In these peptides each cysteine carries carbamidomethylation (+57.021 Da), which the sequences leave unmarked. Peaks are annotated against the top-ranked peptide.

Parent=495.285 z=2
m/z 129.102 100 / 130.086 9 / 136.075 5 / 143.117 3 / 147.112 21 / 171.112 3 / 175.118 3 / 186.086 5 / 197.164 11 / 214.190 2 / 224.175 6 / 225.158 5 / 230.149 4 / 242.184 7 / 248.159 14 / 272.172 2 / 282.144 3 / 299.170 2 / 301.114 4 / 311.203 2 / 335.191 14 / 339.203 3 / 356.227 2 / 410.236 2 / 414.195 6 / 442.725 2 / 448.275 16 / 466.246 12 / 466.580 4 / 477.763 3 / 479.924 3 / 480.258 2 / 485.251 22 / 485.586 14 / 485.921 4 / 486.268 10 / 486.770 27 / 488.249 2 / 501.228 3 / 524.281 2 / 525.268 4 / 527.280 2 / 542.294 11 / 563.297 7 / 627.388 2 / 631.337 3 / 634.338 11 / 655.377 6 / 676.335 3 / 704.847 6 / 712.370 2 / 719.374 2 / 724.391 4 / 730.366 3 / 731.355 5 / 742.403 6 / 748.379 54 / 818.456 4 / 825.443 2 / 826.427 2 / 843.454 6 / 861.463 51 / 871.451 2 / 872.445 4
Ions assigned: 147.11 (y(1) +K) | 248.16 (y(2) +T) | 335.19 (y(3) +S) | 448.28 (y(4) +L) | 563.30 (y(5) +D) | 634.34 (y(6) +A) | 748.38 (y(7) +N) | 861.46 (y(8) +L) | 242.18 (b(2) +KL) | 356.23 (b(3) +N) | 542.29 (b(5) +AD) | 655.38 (b(6) +L) | 742.40 (b(7) +S) | 843.45 (b(8) +T) | 129.10 (y(1)-H2O) | 130.09 (y(1)-NH3) | 230.15 (y(2)-H2O) | 730.37 (y(7)-H2O) | 731.36 (y(7)-NH3) | 224.18 (b(2)-H2O) | 225.16 (b(2)-NH3) | 339.20 (b(3)-NH3) | 410.24 (b(4)-NH3) | 524.28 (b(5)-H2O) | 525.27 (b(5)-NH3) | 724.39 (b(7)-H2O) | 825.44 (b(8)-H2O) | 826.43 (b(8)-NH3) | 214.19 (a(2)) | 486.77 (precursor-NH3^2+) | 186.09 (int. NA) | 299.17 (int. LNA) | 301.11 (int. NAD) | 414.20 (int. LNAD)
Peptide: KLNADLSTK 0.99
Mods: none | Monoisotopic mass: 988.5553 Da | Measured neutral mass: 988.555 Da | Stretches of unproven order: none

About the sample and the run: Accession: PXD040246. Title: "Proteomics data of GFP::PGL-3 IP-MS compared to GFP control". The sample was taken from Caenorhabditis elegans. Sample conditions: material: embryos; treatment: heat stress (26 °C); extract: GFP-Trap immunoprecipitation. Proteolysis was carried out with trypsin. Instrument = Orbitrap Exploris 480; fragmentation = HCD.